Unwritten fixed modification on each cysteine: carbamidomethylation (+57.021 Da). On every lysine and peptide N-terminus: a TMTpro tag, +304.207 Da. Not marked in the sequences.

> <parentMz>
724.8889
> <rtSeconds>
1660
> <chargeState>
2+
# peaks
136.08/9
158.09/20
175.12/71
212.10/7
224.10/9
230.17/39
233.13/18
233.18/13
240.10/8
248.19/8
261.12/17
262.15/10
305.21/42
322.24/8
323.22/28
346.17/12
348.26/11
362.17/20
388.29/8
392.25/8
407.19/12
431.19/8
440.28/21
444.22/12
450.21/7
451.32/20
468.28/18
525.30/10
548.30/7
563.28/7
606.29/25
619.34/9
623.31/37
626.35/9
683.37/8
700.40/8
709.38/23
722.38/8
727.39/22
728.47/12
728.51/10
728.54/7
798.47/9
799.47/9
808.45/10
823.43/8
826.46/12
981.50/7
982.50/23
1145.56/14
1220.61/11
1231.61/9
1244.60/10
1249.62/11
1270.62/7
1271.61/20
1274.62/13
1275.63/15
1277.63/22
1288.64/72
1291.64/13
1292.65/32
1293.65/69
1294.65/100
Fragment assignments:
175.12 y1
305.21 tag ion
623.31 y5
606.29 y5-NH3
709.38 b4-H2O
727.39 b4
440.28 a1
158.09 y1-NH3
362.17 internal-PYT
468.28 b1
346.17 y3-NH3
826.46 b5
525.30 b2
262.15 y2
808.45 b5-H2O
136.08 Imm-Y
626.35 b3
799.47 a5 isotope
798.47 a5
823.43 y7
722.38 y6
981.50 y9
Ranked matches:
1. YGTTVPYTSR: 99%
Mods: only the fixed ones
Formula: C59[13C]7H102N14[15N]2O20
Monoisotopic mass: 1447.7632 Da
Explained intensity: 35%
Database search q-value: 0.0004
From protein: MAGUK p55 subfamily member 2 (Mpp2, D3ZAA9)
Location: 378-387
Measured neutral mass: 1447.763 Da

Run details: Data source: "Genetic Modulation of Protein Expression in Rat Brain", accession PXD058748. The sample is from Rattus norvegicus. Sample conditions: material: whole brain. Cleavage enzyme: trypsin. Instrument: Orbitrap Fusion; fragmentation: HCD.